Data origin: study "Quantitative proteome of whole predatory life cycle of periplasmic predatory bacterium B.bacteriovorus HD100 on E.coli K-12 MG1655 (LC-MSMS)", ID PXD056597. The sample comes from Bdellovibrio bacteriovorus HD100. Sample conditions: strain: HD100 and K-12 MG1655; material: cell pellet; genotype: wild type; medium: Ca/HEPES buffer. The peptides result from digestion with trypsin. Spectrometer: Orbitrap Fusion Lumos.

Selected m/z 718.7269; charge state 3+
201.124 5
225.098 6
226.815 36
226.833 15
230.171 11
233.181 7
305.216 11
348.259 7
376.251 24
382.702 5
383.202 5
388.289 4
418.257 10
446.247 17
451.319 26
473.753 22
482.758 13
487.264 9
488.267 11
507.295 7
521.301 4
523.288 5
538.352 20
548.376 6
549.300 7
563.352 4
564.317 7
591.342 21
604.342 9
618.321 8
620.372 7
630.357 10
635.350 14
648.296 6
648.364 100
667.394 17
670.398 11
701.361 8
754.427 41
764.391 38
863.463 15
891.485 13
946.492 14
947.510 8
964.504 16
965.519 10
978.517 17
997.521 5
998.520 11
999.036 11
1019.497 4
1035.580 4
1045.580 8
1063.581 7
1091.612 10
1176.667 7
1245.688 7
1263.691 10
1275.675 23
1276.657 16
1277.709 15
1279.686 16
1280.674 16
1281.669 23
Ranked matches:
#1 [+304.2071]-AMGAEVTVLSHSESK[+304.2071] (prob. 99%)
Precursor error: -2.7 ppm
Share of listed intensity explained: 41%
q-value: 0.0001
Protein's organism: Bdellovibrio bacteriovorus
Residues the ladder does not order: none
Explained peaks: 305.216: intact tag, 348.259: a1, 376.251: b1, 446.247: y5^2+, 451.319: y1, 507.295: b2, 538.352: y2, 564.317: b3, 635.350: b4, 667.394: y3, 754.427: y4, 764.391: b5, 863.463: b6, 891.485: y5, 946.492: b7-H2O, 964.504: b7, 978.517: y6, 1035.580: a8, 1045.580: b8-H2O, 1063.581: b8, 1091.612: y7, 1176.667: b9, 1245.688: b10-H2O, 1263.691: b10